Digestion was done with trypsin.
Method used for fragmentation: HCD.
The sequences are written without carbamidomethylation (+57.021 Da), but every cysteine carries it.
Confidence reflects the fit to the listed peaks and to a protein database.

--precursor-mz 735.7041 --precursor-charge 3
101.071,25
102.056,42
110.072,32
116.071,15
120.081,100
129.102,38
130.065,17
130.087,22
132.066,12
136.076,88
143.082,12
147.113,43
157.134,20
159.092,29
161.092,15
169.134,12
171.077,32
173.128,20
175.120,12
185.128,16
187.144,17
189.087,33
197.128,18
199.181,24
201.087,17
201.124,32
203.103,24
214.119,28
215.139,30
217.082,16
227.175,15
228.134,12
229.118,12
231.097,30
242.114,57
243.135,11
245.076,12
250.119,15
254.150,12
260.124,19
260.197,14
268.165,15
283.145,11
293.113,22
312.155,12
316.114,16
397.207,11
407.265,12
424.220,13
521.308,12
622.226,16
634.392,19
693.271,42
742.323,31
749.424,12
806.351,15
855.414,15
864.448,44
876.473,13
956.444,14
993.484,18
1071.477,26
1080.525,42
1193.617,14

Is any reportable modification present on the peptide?
Yes. What should be reported: deamidation on N13.

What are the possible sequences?
STAISLFYELSEN[Deamidated]DLNFIK
Confidence: confident, 99%
Runners-up: none

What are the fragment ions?
147.113 (y1) | 260.197 (y2) | 407.265 (y3) | 521.308 (y4) | 634.392 (y5) | 749.424 (y6) | 864.448 (y7) | 993.484 (y8) | 1080.525 (y9) | 189.087 (b2) | 260.124 (b3) | 129.102 (y1-H2O) | 130.087 (y1-NH3) | 171.077 (b2-H2O) | 242.114 (b3-H2O) | 161.092 (a2) | 157.134 (internal-AI-CO) | 173.128 (internal-IS-CO) | 185.128 (internal-AI) | 201.124 (internal-IS) | 215.139 (internal-EL-CO) | 217.082 (internal-SE) | 228.134 (internal-LN) | 229.118 (internal-DL) | 243.135 (internal-EL) | 245.076 (internal-EN[Deamidated]) | 293.113 (internal-YE) | 424.220 (internal-LFY) | 102.056 (Imm-E) | 120.081 (Imm-F) | 136.076 (Imm-Y)

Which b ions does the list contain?
b2 and b3.